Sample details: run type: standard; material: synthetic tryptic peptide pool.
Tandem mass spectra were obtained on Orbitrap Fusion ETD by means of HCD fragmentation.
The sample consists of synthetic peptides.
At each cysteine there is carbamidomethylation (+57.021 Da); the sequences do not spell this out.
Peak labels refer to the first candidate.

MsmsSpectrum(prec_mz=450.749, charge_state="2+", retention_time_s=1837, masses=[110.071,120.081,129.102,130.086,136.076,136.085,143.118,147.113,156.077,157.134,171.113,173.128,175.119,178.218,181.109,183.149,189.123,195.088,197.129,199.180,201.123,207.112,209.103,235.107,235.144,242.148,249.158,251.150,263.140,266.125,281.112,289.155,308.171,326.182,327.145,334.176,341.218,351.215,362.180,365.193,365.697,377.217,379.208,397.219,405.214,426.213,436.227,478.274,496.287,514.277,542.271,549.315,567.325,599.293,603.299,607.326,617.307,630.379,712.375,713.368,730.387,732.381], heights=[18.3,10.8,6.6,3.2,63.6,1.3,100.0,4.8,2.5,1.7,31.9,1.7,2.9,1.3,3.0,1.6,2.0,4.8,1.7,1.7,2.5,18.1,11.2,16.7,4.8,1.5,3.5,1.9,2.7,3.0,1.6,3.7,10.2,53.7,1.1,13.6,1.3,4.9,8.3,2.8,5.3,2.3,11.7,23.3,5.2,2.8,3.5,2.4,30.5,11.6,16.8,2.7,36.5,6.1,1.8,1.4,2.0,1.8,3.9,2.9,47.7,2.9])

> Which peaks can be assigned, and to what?
imm(H) at 110.071, imm(Y) at 136.076, a2 at 143.118, b2 at 171.113, internal AH-CO at 181.109, y2 at 189.123, internal HG at 195.088, internal YA-CO at 207.112, internal AH at 209.103, internal YA at 235.107, internal VY-CO at 235.144, internal AVA at 242.148, internal VY at 263.140, internal AHG at 266.125, y3-H2O at 308.171, y3 at 326.182, b3 at 334.176, internal VAHG at 365.193, y7^2 at 365.697, a4 at 377.217, y4-H2O at 379.208, y4 at 397.219, b4 at 405.214, y5 at 496.287, y6 at 567.325, b7 at 712.375, b7 13C at 713.368, y7 at 730.387

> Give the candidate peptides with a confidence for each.
1. AVYAVAHGL [99%]

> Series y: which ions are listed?
y2, y3, y4, y5, y6 and y7.